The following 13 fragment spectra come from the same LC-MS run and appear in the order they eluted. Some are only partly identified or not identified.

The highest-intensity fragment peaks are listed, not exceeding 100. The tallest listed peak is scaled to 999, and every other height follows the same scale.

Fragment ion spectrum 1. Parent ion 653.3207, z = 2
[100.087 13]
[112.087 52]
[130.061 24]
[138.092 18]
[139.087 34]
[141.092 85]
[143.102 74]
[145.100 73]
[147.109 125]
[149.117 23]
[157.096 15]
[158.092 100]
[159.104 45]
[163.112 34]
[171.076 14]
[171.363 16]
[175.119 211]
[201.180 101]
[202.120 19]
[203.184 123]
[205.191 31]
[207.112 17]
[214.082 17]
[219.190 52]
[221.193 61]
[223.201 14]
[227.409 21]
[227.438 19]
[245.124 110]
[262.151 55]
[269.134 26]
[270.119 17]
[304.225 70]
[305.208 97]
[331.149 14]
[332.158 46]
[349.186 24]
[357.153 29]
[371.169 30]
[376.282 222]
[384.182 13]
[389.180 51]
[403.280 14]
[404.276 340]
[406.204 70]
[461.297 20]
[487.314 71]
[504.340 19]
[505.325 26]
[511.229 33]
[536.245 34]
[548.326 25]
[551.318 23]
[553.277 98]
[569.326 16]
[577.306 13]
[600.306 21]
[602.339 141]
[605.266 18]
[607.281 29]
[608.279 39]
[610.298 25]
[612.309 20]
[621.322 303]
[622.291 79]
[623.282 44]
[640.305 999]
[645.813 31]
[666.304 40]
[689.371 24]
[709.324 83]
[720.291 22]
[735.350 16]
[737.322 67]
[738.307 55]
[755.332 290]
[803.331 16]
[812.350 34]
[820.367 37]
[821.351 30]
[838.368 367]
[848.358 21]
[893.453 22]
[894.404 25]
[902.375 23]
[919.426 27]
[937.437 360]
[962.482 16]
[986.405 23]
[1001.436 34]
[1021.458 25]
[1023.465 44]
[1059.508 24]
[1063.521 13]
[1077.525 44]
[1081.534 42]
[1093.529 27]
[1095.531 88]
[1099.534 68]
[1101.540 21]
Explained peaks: 175.119 -> y(1); 262.151 -> y(2); 349.186 -> y(3); 406.204 -> y(4); 553.277 -> y(5); 640.305 -> y(6); 755.332 -> y(7); 902.375 -> y(8); 404.276 -> b(1); 551.318 -> b(2); 158.092 -> y(1)-NH3; 245.124 -> y(2)-NH3; 332.158 -> y(3)-NH3; 389.180 -> y(4)-NH3; 536.245 -> y(5)-NH3; 622.291 -> y(6)-H2O; 623.282 -> y(6)-NH3; 737.322 -> y(7)-H2O; 738.307 -> y(7)-NH3; 838.368 -> y(8)-CH4SO; 376.282 -> a(1); 621.322 -> prec-CH4SO^2; 112.087 -> immonium R-NH3
Proposed peptide: (itraq8)-VM(ox)N(deam)SFGSSR
Conf.: very strong
Theoretical neutral mass: 1304.6338 Da

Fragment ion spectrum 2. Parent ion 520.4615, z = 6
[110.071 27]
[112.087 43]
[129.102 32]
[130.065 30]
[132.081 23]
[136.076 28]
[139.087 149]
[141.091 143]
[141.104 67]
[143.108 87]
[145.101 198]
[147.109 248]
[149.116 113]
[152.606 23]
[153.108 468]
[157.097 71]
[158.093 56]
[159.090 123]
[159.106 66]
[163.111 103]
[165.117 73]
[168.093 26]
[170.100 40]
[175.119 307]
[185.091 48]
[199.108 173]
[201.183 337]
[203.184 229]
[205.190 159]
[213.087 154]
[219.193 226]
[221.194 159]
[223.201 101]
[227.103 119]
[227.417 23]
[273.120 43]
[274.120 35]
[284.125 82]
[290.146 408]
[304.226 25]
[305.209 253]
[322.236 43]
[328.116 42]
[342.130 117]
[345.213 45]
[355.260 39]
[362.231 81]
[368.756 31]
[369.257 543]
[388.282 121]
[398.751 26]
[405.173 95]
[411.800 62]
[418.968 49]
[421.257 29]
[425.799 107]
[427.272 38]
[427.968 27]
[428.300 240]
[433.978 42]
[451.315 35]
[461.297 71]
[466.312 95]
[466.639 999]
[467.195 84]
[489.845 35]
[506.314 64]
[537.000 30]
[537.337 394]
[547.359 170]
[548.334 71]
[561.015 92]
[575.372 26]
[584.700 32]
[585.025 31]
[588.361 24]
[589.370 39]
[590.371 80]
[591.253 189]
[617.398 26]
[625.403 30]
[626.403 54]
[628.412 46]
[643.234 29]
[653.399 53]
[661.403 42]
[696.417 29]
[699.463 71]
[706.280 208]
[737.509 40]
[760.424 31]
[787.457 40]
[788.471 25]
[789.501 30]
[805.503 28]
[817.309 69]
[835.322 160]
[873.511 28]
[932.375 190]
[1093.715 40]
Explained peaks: 175.119 -> y(1); 290.146 -> y(2); 405.173 -> y(3); 591.253 -> y(4); 706.280 -> y(5); 835.322 -> y(6); 932.375 -> y(7); 737.509 -> b(1); 369.257 -> b(1)^2; 425.799 -> b(2)^2; 428.300 -> b(3)^3; 699.463 -> b(4)^2; 466.639 -> b(4)^3; 805.503 -> b(6)^2; 537.337 -> b(6)^3; 561.015 -> b(7)^3; 584.700 -> b(8)^3; 158.093 -> y(1)-NH3; 273.120 -> y(2)-NH3; 817.309 -> y(6)-H2O; 185.091 -> int DP-CO; 199.108 -> int PE-CO; 213.087 -> int DP; 227.103 -> int PE; 284.125 -> int PDA; 328.116 -> int DPD; 342.130 -> int PED; 548.334 -> int K(itraq8)D; 643.234 -> int PEDWD; 787.457 -> int PDAAK(itraq8); 112.087 -> immonium R-NH3; 159.090 -> immonium W; 305.209 -> cleaved tag
Proposed peptide: (itraq8)-K(itraq8)IK(itraq8)DPDAAK(itraq8)PEDWDDR selected as M+2
Conf.: very strong
Theoretical neutral mass: 3114.7384 Da

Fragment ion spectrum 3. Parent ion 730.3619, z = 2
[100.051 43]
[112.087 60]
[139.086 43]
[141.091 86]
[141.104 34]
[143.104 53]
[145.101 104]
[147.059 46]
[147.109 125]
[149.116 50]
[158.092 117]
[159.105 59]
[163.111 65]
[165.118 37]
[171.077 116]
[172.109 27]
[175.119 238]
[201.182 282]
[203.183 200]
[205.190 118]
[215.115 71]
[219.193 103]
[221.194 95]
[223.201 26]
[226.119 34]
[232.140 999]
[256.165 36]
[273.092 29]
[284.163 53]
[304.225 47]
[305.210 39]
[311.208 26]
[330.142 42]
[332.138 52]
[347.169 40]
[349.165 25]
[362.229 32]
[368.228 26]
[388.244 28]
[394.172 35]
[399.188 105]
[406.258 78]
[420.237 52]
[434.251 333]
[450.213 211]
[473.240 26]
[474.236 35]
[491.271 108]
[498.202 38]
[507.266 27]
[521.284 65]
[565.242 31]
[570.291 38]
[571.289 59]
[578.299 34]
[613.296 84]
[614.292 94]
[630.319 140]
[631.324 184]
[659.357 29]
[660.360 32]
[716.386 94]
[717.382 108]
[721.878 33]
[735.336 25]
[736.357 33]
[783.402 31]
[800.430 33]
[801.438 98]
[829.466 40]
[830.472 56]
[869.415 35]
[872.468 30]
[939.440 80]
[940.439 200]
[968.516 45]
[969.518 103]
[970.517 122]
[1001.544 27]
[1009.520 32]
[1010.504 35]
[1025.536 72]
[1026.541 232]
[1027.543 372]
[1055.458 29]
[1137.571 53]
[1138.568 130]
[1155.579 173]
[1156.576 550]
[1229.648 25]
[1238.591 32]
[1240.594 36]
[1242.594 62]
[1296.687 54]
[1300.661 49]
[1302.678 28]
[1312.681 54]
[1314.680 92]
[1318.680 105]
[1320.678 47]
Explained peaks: 175.119 -> y(1); 349.165 -> y(2); 450.213 -> y(3); 565.242 -> y(4); 735.336 -> y(6); 939.440 -> y(8); 406.258 -> b(1); 521.284 -> b(2); 578.299 -> b(3); 1010.504 -> b(7); 158.092 -> y(1)-NH3; 332.138 -> y(2)-NH3; 112.087 -> immonium R-NH3; 305.210 -> cleaved tag
Proposed peptide: (itraq8)-TDGFGIDTC(pam)R
Conf.: weak

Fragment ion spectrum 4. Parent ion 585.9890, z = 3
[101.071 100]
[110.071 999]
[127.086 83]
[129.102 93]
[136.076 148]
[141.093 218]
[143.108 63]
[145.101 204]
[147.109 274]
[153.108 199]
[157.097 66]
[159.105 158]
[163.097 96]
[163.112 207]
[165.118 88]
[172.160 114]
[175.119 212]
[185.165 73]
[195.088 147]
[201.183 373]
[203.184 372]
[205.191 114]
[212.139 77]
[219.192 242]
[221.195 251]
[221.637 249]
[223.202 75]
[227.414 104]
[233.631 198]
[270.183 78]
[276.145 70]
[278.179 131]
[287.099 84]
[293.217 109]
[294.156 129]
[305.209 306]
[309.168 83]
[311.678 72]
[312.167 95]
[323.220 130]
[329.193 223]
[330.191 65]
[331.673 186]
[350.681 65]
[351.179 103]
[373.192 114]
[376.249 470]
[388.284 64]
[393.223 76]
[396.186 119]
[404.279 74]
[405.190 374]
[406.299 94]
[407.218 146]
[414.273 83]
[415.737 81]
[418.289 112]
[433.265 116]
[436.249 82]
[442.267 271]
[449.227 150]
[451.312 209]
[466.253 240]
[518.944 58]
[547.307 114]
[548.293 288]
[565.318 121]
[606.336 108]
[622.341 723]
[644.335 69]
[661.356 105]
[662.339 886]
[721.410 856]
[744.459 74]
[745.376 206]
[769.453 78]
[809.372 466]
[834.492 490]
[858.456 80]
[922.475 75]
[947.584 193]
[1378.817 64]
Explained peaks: 175.119 -> y(1); 329.193 -> y(3); 466.253 -> y(4); 233.631 -> y(4)^2; 565.318 -> y(5); 622.341 -> y(6); 311.678 -> y(6)^2; 721.410 -> y(7); 834.492 -> y(8); 947.584 -> y(9); 376.249 -> b(1); 433.265 -> b(2); 548.293 -> b(3); 662.339 -> b(4); 809.372 -> b(5); 922.475 -> b(6); 312.167 -> y(3)-NH3; 449.227 -> y(4)-NH3; 644.335 -> b(4)-H2O; 745.376 -> b(5)-CH4SO; 858.456 -> b(6)-CH4SO; 129.102 -> int VG-CO; 157.097 -> int VG; 195.088 -> int HG; 270.183 -> int LVG; 287.099 -> int GN(deam)N; 294.156 -> int GVH; 351.179 -> int GVHG; 393.223 -> int VGVH; 110.071 -> immonium H
Proposed peptide: (itraq8)-AGN(deam)NM(ox)LLVGVHGPR
Conf.: weak
Not ruled out: (itraq8)-AGNN(deam)M(ox)LLVGVHGPR - very weak
Positional isomers that this scan does not fully resolve.
Species: Capra hircus

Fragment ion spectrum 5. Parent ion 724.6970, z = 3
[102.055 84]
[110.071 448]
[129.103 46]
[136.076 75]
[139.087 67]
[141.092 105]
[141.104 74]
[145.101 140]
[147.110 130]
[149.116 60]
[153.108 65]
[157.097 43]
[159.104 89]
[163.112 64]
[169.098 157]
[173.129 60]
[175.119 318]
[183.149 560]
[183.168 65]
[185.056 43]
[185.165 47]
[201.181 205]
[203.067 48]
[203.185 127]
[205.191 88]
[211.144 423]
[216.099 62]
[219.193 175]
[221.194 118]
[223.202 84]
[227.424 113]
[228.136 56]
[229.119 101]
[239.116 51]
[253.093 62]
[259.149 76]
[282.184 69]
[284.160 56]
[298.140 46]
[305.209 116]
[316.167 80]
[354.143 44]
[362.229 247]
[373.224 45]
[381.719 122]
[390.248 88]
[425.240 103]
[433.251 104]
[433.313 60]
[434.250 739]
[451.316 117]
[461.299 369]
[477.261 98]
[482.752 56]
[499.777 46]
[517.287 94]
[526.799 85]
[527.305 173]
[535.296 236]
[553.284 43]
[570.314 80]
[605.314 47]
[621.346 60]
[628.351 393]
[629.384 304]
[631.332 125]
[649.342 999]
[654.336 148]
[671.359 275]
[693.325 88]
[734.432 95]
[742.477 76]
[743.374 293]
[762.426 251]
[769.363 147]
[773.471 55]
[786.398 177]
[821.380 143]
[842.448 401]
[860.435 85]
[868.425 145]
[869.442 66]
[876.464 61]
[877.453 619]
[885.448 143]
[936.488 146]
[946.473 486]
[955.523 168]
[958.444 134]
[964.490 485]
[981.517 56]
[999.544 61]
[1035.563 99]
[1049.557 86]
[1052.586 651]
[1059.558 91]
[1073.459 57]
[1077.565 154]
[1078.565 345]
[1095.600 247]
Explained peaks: 175.119 -> y(1); 693.325 -> y(5); 821.380 -> y(6); 958.444 -> y(7); 1073.459 -> y(8); 362.229 -> b(1); 461.299 -> b(2); 629.384 -> b(4); 742.477 -> b(5); 433.313 -> a(2); 102.055 -> immonium E; 110.071 -> immonium H
Proposed peptide: (itraq8)-GVPALIEN(deam)DHQMNC(cam)IR
Conf.: moderate

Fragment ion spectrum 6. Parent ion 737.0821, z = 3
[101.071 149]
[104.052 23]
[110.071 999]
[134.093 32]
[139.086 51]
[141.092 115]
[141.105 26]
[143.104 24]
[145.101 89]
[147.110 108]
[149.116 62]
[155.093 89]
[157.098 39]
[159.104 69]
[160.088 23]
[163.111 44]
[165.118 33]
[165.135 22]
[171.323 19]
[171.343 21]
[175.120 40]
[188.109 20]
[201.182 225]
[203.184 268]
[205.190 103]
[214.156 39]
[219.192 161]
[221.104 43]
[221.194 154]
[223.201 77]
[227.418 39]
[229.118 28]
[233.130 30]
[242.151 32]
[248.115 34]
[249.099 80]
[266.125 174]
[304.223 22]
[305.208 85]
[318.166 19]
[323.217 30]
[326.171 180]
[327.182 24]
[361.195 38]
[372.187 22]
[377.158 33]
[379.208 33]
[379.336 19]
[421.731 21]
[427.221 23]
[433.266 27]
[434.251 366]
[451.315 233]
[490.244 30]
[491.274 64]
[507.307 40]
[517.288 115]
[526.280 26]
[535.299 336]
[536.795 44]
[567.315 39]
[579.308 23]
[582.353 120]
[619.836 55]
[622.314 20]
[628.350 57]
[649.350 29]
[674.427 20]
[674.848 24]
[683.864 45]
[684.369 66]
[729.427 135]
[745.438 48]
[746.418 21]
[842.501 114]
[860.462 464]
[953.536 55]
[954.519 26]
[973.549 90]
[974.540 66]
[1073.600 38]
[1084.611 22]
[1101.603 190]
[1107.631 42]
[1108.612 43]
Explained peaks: 451.315 -> y(1); 582.353 -> y(2); 729.427 -> y(3); 842.501 -> y(4); 1107.631 -> y(6); 434.251 -> b(1); 535.299 -> b(2); 745.438 -> b(4); 860.462 -> b(5); 973.549 -> b(6); 1101.603 -> b(7); 619.836 -> b(8)^2; 683.864 -> b(9)^2; 953.536 -> y(5)-NH3; 517.288 -> b(2)-H2O; 674.848 -> b(9)-H2O^2; 507.307 -> a(2); 229.118 -> int LD; 266.125 -> int QH; 326.171 -> int PLD; 379.208 -> int LQH; 101.071 -> immonium Q; 104.052 -> immonium M; 110.071 -> immonium H; 305.208 -> cleaved tag; 684.369 -> b(9)^2+i
Proposed peptide: (itraq8)-ETPLDLQHQLFMK(itraq8) selected as M+1
Conf.: very strong
Theoretical neutral mass: 2207.2234 Da

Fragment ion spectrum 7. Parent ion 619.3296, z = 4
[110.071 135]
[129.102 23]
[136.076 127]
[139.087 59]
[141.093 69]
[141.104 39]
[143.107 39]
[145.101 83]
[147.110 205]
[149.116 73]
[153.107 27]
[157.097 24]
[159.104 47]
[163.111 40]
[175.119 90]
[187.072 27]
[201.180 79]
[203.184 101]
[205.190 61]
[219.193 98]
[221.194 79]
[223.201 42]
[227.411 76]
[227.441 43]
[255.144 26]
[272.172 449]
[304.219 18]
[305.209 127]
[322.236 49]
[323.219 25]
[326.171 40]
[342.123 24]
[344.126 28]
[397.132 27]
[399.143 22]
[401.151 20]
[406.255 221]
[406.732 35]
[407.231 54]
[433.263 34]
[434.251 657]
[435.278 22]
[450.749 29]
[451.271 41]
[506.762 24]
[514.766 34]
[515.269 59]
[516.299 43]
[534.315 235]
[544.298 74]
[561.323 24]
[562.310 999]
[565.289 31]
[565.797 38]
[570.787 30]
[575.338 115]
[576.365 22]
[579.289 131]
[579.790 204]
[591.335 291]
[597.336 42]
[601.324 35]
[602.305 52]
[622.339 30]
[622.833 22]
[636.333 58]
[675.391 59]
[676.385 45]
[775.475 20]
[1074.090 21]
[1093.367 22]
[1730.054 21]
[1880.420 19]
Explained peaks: 175.119 -> y(1); 272.172 -> y(2); 597.336 -> y(5); 601.324 -> y(10)^2; 434.251 -> b(1); 562.310 -> b(3); 675.391 -> b(4); 406.732 -> b(5)^2; 514.766 -> b(7)^2; 579.289 -> b(8)^2; 255.144 -> y(2)-NH3; 544.298 -> b(3)-H2O; 406.255 -> a(1); 534.315 -> a(3); 326.171 -> int PLD; 110.071 -> immonium H; 136.076 -> immonium Y; 305.209 -> cleaved tag; 407.231 -> b(5)^2+i; 515.269 -> b(7)^2+i; 579.790 -> b(8)^2+i
Proposed peptide: (itraq8)-EGALHSEEIVYDLNPLDPR selected as M+3
Conf.: strong
Theoretical neutral mass: 2470.2647 Da | Species: Capra hircus

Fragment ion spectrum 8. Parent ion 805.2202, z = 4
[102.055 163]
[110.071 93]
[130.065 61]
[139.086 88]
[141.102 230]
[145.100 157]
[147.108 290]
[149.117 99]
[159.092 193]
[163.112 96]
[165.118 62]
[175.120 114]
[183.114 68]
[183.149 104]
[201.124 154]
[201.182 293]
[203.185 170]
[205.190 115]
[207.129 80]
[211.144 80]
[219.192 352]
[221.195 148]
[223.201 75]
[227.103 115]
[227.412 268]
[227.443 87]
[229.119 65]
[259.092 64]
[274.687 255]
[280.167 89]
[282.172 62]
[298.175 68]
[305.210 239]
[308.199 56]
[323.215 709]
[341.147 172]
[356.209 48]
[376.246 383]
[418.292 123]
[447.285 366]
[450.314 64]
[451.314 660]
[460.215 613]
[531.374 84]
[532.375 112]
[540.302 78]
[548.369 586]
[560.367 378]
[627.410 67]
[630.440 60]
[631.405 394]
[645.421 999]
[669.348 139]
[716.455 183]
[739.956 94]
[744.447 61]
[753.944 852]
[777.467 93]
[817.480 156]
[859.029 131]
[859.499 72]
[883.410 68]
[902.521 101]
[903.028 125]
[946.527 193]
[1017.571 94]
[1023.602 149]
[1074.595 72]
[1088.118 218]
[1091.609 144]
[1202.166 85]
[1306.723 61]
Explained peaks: nothing assigned
Proposed peptide: unidentified

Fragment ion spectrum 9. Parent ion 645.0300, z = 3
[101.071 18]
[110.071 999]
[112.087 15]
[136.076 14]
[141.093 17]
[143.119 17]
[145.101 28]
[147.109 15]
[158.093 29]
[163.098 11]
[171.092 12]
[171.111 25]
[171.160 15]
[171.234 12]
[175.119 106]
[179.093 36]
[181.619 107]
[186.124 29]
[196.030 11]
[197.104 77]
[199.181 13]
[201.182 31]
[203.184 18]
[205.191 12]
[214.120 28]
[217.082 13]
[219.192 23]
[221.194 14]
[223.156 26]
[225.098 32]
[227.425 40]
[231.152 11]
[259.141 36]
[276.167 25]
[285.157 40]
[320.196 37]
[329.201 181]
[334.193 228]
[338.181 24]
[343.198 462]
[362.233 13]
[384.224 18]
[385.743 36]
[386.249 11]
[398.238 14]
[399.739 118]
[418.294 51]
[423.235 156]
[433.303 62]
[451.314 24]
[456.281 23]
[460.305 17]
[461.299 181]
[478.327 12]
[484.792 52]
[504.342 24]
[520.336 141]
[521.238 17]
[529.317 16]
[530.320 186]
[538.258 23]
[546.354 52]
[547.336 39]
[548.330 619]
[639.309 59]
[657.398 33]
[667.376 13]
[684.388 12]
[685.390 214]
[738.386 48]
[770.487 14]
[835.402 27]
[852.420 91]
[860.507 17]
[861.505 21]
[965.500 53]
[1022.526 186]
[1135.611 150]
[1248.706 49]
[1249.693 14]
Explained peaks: nothing assigned
Proposed peptide: none found

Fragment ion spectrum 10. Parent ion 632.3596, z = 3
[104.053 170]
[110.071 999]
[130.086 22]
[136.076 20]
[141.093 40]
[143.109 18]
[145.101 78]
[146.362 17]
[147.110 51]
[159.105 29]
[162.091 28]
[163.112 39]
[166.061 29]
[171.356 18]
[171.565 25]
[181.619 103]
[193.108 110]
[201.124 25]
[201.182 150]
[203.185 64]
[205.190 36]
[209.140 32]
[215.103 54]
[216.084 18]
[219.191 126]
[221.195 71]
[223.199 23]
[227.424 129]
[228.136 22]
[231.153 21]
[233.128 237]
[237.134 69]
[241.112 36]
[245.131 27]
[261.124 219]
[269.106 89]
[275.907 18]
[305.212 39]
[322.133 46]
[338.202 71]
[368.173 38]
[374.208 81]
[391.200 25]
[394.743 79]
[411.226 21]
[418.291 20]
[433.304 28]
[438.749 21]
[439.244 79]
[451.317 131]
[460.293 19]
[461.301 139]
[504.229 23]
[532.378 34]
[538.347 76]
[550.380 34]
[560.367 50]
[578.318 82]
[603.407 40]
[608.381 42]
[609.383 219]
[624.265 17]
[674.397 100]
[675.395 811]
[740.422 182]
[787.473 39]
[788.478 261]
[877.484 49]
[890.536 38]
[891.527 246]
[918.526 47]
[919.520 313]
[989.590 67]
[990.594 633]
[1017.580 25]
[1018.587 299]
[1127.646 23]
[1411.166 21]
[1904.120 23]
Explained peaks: nothing assigned
Proposed peptide: no reliable match

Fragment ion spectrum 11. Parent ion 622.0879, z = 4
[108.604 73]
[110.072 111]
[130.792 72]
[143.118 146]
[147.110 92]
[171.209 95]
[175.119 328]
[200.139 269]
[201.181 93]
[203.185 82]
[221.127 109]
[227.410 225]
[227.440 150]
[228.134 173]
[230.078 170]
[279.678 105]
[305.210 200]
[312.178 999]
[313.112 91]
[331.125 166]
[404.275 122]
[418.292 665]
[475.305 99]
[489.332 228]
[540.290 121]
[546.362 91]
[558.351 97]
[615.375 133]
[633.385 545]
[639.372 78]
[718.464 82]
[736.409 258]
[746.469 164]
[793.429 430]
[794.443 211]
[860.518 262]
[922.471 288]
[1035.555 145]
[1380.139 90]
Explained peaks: 175.119 -> y(1); 312.178 -> y(2); 540.290 -> y(4); 736.409 -> y(6); 793.429 -> y(7); 922.471 -> y(8); 1035.555 -> y(9); 418.292 -> b(1); 489.332 -> b(2); 633.385 -> b(4); 746.469 -> b(5); 860.518 -> b(6); 558.351 -> b(3)-H2O; 615.375 -> b(4)-H2O; 200.139 -> int IN-CO; 228.134 -> int IN; 230.078 -> int NN(deam); 313.112 -> int TNN(deam)-H2O; 331.125 -> int TNN(deam); 110.072 -> immonium H; 305.210 -> cleaved tag
Proposed peptide: (itraq8)-LASGINLFTNN(deam)LEGPVLDHR
Conf.: weak
Not ruled out: (itraq8)-LASGINLFTN(deam)NLEGPVLDHR - very weak; (itraq8)-LASGINLFTNNLEGPVLDHR selected as M+1 - very weak
The 1 Da shift has two readings: isotope or deamidation.

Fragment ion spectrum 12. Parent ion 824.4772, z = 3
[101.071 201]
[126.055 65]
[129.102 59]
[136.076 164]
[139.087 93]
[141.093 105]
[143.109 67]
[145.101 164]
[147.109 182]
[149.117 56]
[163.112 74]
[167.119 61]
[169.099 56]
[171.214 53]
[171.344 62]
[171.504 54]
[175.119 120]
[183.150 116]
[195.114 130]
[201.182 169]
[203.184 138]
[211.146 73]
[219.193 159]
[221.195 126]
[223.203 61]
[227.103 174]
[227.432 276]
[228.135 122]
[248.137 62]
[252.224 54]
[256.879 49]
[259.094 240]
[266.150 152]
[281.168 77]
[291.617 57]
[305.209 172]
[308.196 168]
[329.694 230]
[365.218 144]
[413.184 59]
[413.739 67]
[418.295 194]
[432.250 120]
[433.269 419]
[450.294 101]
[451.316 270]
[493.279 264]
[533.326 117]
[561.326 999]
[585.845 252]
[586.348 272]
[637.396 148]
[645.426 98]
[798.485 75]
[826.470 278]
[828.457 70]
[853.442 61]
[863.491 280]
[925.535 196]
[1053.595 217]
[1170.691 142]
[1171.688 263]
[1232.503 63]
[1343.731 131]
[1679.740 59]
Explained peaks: 451.316 -> y(1); 637.396 -> y(2); 863.491 -> y(4); 432.250 -> y(4)^2; 1170.691 -> y(7); 585.845 -> y(7)^2; 433.269 -> b(1); 561.326 -> b(2); 826.470 -> b(5); 925.535 -> b(6); 1053.595 -> b(7); 533.326 -> a(2); 266.150 -> int PPA; 308.196 -> int PPL; 365.218 -> int PPAV; 413.184 -> int PEW; 493.279 -> int PPAVQ; 101.071 -> immonium Q; 586.348 -> y(7)^2+i; 1171.688 -> y(7)+i
Proposed peptide: (itraq8)-QQPPAVQFVPPLPEWK(itraq8) selected as M+2
Conf.: very strong
Theoretical neutral mass: 2468.4041 Da

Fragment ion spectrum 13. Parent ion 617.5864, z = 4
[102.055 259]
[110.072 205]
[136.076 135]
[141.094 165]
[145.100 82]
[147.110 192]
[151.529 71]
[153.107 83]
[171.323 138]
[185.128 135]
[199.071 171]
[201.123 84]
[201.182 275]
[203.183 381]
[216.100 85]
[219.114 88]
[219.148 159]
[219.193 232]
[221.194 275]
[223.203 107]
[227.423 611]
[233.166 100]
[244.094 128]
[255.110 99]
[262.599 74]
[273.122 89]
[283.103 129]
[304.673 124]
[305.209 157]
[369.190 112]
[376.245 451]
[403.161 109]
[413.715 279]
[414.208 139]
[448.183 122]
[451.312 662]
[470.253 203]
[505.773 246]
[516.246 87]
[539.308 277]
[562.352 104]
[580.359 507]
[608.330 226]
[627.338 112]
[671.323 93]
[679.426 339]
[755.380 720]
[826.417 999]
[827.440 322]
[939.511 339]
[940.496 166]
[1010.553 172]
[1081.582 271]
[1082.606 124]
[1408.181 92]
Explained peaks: 451.312 -> y(1); 580.359 -> y(2); 679.426 -> y(3); 376.245 -> b(1); 539.308 -> b(2); 755.380 -> b(4); 826.417 -> b(5); 939.511 -> b(6); 1010.553 -> b(7); 1081.582 -> b(8); 562.352 -> y(2)-H2O; 608.330 -> b(3)-H2O; 185.128 -> int AL; 219.114 -> int AF; 244.094 -> int N(deam)GA; 102.055 -> immonium E; 136.076 -> immonium Y; 305.209 -> cleaved tag
Proposed peptide: (itraq8)-AYSEALAAFGN(deam)GALFVEK(itraq8)
Conf.: strong
Theoretical neutral mass: 2466.3256 Da | Species: Capra hircus

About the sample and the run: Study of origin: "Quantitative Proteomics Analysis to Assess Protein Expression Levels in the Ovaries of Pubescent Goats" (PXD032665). The analysed material came from Capra hircus. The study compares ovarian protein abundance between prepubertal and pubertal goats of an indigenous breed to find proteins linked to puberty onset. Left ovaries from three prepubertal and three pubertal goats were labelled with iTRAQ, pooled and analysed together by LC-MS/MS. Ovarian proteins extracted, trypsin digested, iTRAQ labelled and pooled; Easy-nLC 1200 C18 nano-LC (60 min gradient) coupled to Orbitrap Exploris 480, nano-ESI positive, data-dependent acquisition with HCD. Sample conditions: strain: Anhui white goat; material: ovary; itraq mix: prepubertal and pubertal ovaries. The peptides result from digestion with trypsin.